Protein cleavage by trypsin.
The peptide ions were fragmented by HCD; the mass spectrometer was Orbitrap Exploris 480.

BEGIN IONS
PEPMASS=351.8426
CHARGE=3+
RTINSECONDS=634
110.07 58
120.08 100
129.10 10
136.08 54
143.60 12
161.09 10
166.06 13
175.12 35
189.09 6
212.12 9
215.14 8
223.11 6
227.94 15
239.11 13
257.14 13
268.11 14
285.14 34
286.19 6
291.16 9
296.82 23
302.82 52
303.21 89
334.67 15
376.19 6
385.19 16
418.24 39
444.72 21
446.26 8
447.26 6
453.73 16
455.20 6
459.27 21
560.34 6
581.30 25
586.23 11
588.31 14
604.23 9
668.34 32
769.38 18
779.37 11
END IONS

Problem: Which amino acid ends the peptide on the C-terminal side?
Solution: Residue: arginine (R).

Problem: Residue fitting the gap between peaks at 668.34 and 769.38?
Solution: The gap amounts to 101.04; the matching residue is threonine (T) at residue mass 101.05.

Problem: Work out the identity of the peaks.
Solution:
| m/z | ion |
|---|---|
| 110.07 | H immonium |
| 120.08 | F immonium |
| 136.08 | Y immonium |
| 143.60 | y2-NH3++ |
| 161.09 | TS-CO internal |
| 175.12 | y1 |
| 189.09 | TS internal |
| 239.11 | HT internal |
| 257.14 | a2 |
| 285.14 | b2 |
| 286.19 | y2-NH3 |
| 291.16 | y4++ |
| 302.82 | y7+++ |
| 303.21 | y2 |
| 334.67 | y5++ |
| 376.19 | y6-H2O++ |
| 385.19 | y6++ |
| 418.24 | y3 |
| 444.72 | y7-H2O++ |
| 453.73 | y7++ |
| 455.20 | b4-H2O |
| 581.30 | y4 |
| 668.34 | y5 |
| 769.38 | y6 |

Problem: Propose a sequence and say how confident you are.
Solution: FHTSYDKR
Certainty: very high, 99%